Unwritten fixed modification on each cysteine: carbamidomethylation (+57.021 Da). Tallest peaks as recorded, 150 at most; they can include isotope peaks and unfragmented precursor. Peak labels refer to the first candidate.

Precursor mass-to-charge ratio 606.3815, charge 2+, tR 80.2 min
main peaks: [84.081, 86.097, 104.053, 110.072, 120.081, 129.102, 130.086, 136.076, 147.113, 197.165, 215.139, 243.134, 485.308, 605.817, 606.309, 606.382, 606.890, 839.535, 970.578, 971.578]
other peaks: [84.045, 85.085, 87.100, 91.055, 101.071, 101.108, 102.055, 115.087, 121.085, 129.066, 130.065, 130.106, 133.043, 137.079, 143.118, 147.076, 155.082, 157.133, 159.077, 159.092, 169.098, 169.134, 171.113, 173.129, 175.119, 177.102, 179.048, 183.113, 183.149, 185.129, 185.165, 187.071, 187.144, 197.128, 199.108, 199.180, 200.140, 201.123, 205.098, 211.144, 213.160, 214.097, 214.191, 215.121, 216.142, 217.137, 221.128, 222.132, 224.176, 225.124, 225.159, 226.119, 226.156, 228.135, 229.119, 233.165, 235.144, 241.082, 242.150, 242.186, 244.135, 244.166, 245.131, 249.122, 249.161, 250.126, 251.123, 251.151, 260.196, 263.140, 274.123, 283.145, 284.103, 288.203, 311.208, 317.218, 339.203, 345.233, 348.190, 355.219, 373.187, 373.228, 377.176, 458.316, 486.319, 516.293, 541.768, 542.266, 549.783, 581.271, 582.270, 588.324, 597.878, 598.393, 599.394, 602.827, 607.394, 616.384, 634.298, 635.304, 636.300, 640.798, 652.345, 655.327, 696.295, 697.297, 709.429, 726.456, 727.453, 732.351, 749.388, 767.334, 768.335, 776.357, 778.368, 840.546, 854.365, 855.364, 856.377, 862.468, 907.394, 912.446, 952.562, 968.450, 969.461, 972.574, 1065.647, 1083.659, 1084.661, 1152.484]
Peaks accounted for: y1 +K 147.11, y2 +L 260.20, y3 +G 317.22, y5 +PA 485.31, y6 +L 598.39, y7 +Q 726.46, y8 +L 839.54, y9 +M 970.58, y10 +I 1083.66, b2 +KI 242.19, b3 +M 373.23, b9 952.56, b10 +L 1065.65, y1-18 129.10, y1-17 130.09, b2-18 224.18, b2-17 225.16, b3-18 355.22, a1 101.11, a2 214.19, a3 345.23, p(2+) 606.38, int(PAG) 226.12, int(AGL) 242.15, int(QLP) 339.20, Q-17 immonium 84.05, K-17 immonium 84.08, L/I immonium 86.10, Q immonium 101.07, M immonium 104.05, K-17 immonium iso1 85.09, L/I immonium iso1 87.10, y1-18 iso1 130.11, y6 iso1 599.39, p(2+) iso1 606.89, p(2+) iso2 607.39, y7 iso1 727.45, y9 iso1 971.58, y9 iso2 972.57, y10 iso1 1084.66
Leading candidate: KIMLQLPAGLK (99%)
Modifications: none
Elemental formula: C56H102N14O13S
Monoisotopic mass: 1210.7472 Da
Explained intensity: 53%
Bond coverage: 9 of 10
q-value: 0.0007
Cleavage: one end was not made by the enzyme
Residues the ladder does not order: P7-A8

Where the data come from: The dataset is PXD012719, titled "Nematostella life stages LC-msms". Sample organism: Nematostella vectensis. Enzyme: trypsin. Mass spectrometer: Q Exactive. Fragmentation method: HCD.